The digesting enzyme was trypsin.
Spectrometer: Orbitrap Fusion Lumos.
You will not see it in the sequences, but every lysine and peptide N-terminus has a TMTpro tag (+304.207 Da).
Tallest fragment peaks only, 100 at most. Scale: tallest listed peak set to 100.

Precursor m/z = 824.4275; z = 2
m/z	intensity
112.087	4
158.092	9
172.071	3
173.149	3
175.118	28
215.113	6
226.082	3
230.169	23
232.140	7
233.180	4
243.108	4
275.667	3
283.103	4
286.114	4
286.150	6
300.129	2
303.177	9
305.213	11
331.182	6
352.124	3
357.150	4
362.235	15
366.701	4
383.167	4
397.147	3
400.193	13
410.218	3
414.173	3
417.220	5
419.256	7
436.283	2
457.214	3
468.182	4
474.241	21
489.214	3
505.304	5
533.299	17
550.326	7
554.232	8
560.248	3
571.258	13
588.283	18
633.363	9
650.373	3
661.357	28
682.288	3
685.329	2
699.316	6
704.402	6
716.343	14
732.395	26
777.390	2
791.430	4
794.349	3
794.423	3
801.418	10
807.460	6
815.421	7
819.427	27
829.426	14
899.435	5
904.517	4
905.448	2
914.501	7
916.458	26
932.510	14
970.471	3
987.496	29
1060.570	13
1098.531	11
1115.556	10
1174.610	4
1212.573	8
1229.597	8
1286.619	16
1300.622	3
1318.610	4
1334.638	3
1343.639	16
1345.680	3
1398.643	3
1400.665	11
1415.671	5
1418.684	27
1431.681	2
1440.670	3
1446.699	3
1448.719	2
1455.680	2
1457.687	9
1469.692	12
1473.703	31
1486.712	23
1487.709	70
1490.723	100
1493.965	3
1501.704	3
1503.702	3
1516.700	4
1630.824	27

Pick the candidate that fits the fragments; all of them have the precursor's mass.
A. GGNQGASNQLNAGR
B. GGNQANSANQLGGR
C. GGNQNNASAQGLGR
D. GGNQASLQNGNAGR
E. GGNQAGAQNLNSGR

D; GGNQASLQNGNAGR.

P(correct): 99%
Peak assignments:
- 175.118: y1+
- 232.140: y2+
- 303.177: y3+
- 417.220: y4+
- 474.241: y5+
- 588.283: y6+
- 716.343: y7+
- 829.426: y8+
- 916.458: y9+
- 987.496: y10+
- 1115.556: y11+
- 1229.597: y12+
- 1286.619: y13+
- 362.235: b1+
- 419.256: b2+
- 533.299: b3+
- 661.357: b4+
- 732.395: b5+
- 819.427: b6+
- 932.510: b7+
- 1060.570: b8+
- 1174.610: b9+
- 1345.680: b11+
- 158.092: y1-NH3+
- 215.113: y2-NH3+
- 286.150: y3-NH3+
- 400.193: y4-NH3+
- 457.214: y5-NH3+
- 571.258: y6-NH3+
- 699.316: y7-NH3+
- 899.435: y9-NH3+
- 970.471: y10-NH3+
- 1098.531: y11-NH3+
- 1212.573: y12-NH3+
- 801.418: b6-H2O+
- 914.501: b7-H2O+
- 505.304: a3+
- 633.363: a4+
- 704.402: a5+
- 791.430: a6+
- 904.517: a7+
- 815.421: prec-H2O++
- 172.071: int(GN)
- 243.108: int(NQ)
- 286.114: int(NGN)
- 300.129: int(GNQ)
- 357.150: int(NGNA)
- 414.173: int(QNGN)
- 112.087: immonium R-NH3
- 305.213: cleaved tag